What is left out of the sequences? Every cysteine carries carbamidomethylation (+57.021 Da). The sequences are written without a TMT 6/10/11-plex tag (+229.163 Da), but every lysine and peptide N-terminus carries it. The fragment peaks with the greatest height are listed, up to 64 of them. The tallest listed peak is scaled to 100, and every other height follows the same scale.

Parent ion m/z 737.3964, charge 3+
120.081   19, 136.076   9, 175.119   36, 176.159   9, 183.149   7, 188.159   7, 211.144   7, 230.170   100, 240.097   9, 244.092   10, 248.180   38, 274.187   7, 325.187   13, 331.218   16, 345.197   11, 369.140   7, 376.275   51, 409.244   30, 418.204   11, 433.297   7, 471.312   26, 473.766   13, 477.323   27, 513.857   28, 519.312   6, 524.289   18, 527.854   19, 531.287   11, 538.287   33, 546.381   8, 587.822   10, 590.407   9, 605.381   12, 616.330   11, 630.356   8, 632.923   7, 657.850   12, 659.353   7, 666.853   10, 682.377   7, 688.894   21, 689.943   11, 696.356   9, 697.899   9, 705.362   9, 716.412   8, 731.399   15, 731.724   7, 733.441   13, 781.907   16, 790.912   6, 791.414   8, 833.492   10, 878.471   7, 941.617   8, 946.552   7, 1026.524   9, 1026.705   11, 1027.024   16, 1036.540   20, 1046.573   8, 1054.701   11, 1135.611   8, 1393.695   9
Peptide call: DKDEEVGTFTVLGGER
Certainty: firm
Modified residues: only the fixed ones
Matched intensity: 45%
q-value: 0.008
Neutral mass: 2209.167 Da
Cleavage: one end was not made by the enzyme
Interpreted peaks:
- y1+, 175.119
- y4+, 418.204
- y5+, 531.287
- y6+, 630.356
- y7+, 731.399
- y8+, 878.471
- y10+, 1036.540
- y11+, 1135.611
- y13+, 1393.695
- b1+, 345.197
- b3++, 409.244
- b4++, 473.766
- b5++, 538.287
- b6++, 587.822
- b7++, 616.330
- b8++, 666.853
- b10++, 790.912
- b8-H2O++, 657.850
- b10-H2O++, 781.907
- p-NH3+++, 731.724
- int(GGE), 244.092
- imm(F), 120.081
- whole tag, 230.170
- b10++ iso1, 791.414

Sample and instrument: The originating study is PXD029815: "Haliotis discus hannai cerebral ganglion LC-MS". Derived from Haliotis discus hannai. Ganglia lysed in urea/SDS buffer, trypsin digested, desalted, TMT 10-plex labelled, high-pH C18 fractionated into 10 fractions; EASY-nLC 1200 with Q Exactive HF-X, positive DDA, top-40 HCD. Conditions of this sample: run type: fraction series; material: cerebral ganglion; time of day: 00:00 (group D) and 12:00 (group L) mixed in TMT set. Enzyme: trypsin. Precursor fragmentation: HCD.